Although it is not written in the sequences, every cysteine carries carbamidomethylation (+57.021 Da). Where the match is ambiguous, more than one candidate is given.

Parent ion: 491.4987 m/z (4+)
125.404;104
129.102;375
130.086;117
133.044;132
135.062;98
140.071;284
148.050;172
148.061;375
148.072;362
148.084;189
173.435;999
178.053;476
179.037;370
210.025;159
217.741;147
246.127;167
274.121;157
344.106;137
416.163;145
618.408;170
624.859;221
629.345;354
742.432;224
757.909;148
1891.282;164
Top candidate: ETSMKEECIILHTMIK (60%); something unlisted (40%)
Interpreted peaks:
- y(5), 629.345
- y(6), 742.432
- y(12) 2+, 757.909
- y(1)-H2O, 129.102
- y(1)-NH3, 130.086
- imm(C(cam)), 133.044

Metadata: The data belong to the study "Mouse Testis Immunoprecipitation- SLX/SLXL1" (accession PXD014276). The sample comes from Mus musculus. Sample details: material: testis lysate; treatment: SLX/SLXL1 antibody immunoprecipitation. For digestion, trypsin was used. Fragmentation by HCD.